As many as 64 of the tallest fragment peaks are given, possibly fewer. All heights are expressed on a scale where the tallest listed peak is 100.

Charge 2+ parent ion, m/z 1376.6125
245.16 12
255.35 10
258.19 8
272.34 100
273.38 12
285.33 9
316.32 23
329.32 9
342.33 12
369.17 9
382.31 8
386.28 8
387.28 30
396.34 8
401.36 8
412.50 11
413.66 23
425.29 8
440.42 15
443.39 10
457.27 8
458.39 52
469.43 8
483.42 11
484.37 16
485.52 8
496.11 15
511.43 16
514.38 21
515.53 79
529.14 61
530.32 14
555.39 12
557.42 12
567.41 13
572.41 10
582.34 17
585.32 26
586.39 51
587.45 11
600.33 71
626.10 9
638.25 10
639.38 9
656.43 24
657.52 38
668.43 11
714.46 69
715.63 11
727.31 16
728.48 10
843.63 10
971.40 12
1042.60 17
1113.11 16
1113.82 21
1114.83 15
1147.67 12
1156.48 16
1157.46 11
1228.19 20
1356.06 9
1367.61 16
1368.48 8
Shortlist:
#1 DEAAAAAGGEGAAAPGEQAGGAGAEGAAGGEPR selected as M+1 | 0.85
Molecular formula: C109H171N37O47
Organism: Mus musculus
Measured neutral mass: 2751.210 Da (M+1 peak)
Residues the ladder does not order: D1-E2, G8-A14, P15-A19, G20-A27, P32-R33
Annotation: 272.34 = y2 +PR; 401.36 = y3 +E; 515.53 = y5 +GG; 586.39 = y6 +A; 1156.48 = y14; 1147.67 = y28++; 245.16 = b2 +DE; 316.32 = b3 +A; 387.28 = b4 +A; 529.14 = b6 +AA; 600.33 = b7 +A; 1113.82 = b14; 255.35 = y2-NH3; 369.17 = b4-H2O; 511.43 = b6-H2O; 582.34 = b7-H2O; 572.41 = a7; 440.42 = b5-H2O or y4-H2O; 458.39 = y4 or b5; 657.52 = y7 or b8; 714.46 = y8 or b9; 843.63 = y9 or b10; 971.40 = b12 or y11; 1042.60 = b13 or y12; 530.32 = b6 13C; 587.45 = y6 13C; 1114.83 = b14 13C; 1157.46 = y14 13C

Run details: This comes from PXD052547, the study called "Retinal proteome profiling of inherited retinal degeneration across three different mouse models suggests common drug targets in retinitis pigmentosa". Source species: Mus musculus. Proteins were proteolysed with trypsin. Spectra were recorded on Orbitrap Fusion Lumos using HCD fragmentation. MS2 resolution: low (0.5 m/z tolerance).